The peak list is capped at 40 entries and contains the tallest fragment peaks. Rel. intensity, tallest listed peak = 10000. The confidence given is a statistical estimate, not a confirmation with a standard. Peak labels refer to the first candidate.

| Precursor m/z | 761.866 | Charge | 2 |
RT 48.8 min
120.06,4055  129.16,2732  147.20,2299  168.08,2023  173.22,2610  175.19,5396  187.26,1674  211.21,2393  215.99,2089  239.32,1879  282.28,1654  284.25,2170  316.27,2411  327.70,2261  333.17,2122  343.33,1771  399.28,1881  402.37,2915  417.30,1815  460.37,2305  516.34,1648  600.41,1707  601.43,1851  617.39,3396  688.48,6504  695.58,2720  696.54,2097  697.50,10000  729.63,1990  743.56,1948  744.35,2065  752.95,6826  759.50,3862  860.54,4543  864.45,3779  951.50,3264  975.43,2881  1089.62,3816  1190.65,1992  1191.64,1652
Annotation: 175.19 = y1 | 402.37 = y3 | 516.34 = y4 | 617.39 = y5 | 688.48 = y6 | 759.50 = y7 | 860.54 = y8 | 975.43 = y9 | 1089.62 = y10 | 1190.65 = y11 | 333.17 = b3 | 600.41 = y5-NH3 | 168.08 = b2-H2O | 316.27 = b3-NH3 | 417.30 = b4-NH3 | 752.95 = precursor-H2O^2 | 120.06 = imm. F | 1191.64 = y11 isotope
Likeliest peptide: QGFTNDTAATNLNR 0.99
PTMs: none
Calculated mass: 1521.7172 Da
Intensity explained: 51%
Cleavages seen: 10 of 13
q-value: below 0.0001
Precursor neutral mass: 1521.717 Da

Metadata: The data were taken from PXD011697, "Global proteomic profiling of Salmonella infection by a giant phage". The material is from Salmonella phage SPN3US. Digestion enzyme: trypsin. Instrument for these spectra: Orbitrap Fusion Lumos. Fragments were measured at unit resolution, so match them within 0.5 m/z.